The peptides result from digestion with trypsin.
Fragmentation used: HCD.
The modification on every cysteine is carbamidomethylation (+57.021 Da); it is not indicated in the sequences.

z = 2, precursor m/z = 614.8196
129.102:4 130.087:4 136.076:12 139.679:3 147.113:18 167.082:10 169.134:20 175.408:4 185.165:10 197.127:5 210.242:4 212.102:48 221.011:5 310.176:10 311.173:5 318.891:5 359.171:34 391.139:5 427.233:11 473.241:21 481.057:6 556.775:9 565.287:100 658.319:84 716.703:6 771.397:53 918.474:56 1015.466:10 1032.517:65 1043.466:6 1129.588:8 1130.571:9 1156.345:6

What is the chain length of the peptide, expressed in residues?
The peptide has 10 residues.

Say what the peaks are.
147.113 -> y1 | 310.176 -> y2 | 473.241 -> y3 | 658.319 -> y5 | 771.397 -> y6 | 918.474 -> y7 | 1032.517 -> y8 | 565.287 -> y9^2 | 197.127 -> b2 | 311.173 -> b3 | 129.102 -> y1-18 | 130.087 -> y1-17 | 556.775 -> y9-17^2 | 169.134 -> a2 | 212.102 -> int. PN | 359.171 -> int. PNF | 136.076 -> imm. Y

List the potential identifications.
VPNFIGQYYK (0.99)

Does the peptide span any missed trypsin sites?
There are none.

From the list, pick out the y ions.
y1, y2, y3, y5, y6, y7, y8 and y9.

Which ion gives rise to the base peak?
The peak at m/z 565.287 comes from y9^2, that is, the last 9 residues (PNFIGQYYK), charge 2+.